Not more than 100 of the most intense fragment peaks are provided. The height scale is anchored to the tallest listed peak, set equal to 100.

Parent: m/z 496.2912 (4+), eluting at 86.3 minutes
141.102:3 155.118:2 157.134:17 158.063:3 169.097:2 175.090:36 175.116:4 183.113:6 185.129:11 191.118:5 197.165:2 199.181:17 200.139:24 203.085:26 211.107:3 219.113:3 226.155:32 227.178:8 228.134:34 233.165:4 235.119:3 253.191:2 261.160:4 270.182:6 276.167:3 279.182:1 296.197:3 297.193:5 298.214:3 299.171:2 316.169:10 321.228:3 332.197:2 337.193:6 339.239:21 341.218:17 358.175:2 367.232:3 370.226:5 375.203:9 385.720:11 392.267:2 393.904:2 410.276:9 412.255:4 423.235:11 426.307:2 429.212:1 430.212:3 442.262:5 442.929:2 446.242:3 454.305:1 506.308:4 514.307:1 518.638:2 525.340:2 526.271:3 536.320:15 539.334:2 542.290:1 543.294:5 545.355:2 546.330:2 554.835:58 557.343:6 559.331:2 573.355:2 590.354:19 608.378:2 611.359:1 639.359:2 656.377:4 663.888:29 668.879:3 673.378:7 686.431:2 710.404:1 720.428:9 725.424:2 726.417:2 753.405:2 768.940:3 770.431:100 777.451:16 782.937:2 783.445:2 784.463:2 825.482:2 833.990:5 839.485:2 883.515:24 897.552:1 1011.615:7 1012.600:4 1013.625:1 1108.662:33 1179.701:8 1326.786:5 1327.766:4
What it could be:
  MALLNIFAPKLPHLFTR, 99%
Modifications: none | Formula: C95H152N24O20S | Monoisotopic mass: 1981.1335 Da | Error: +1.1 ppm | Intensity explained: 88% | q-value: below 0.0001 | From protein: HECT domain E3 ubiquitin protein ligase 4 (Hectd4, E9Q2E4) | Location: 2873-2889 | Organism: Mus musculus
Matched peaks: y1 = 175.12; y2 = 276.17; y3 = 423.24; y4 = 536.32; y5 = 673.38; y5++ = 337.19; y6 = 770.43; y6++ = 385.72; y7 = 883.52; y7++ = 442.26; y8 = 1011.62; y8++ = 506.31; y9 = 1108.66; y9++ = 554.84; y9+++ = 370.23; y10 = 1179.70; y10++ = 590.35; y10+++ = 393.90; y11++ = 663.89; y11+++ = 442.93; y12++ = 720.43; y13++ = 777.45; y13+++ = 518.64; y14++ = 833.99; b2 = 203.09; b3 = 316.17; b5 = 543.29; b6 = 656.38; y6-NH3 = 753.41; y13-NH3++ = 768.94; y14-NH3++ = 825.48; b5-NH3 = 526.27; b6-NH3 = 639.36; a2 = 175.09; int(AP-CO) = 141.10; int(AL-CO) = 157.13; int(AP) = 169.10; int(AL) = 185.13; int(FA-CO) = 191.12; int(LL-CO) = 199.18; int(LN-CO) = 200.14; int(FA) = 219.11; int(PK) = 226.16; int(LL) = 227.18; int(LN) = 228.13; int(IF-CO) = 233.17; int(PH) = 235.12; int(IF) = 261.16; int(APK) = 297.19; int(ALL) = 298.21; int(IFA) = 332.20; int(PKL) = 339.24; int(LLN) = 341.22; int(NIF) = 375.20; int(APKL) = 410.28; int(ALLN) = 412.26; int(NIFA) = 446.24; int(LLNI) = 454.31; int(PKLPH) = 573.36; int(PKLPHL) = 686.43

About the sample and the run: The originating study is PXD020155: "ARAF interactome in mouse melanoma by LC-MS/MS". The sample analysed here came from Mus musculus. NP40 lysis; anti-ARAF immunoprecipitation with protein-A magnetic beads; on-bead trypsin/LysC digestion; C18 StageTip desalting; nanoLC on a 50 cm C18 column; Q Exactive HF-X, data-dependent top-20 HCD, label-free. Conditions of this sample: strain: NRAS-mutated mouse melanoma cells; material: cultured melanoma cells; medium: HAM F-12 with 10% fetal bovine serum; extract: anti-ARAF immunoprecipitation, on-bead tryptic digest. Protease used: trypsin. Mass spectrometer: Q Exactive HF-X. Fragmentation method: HCD.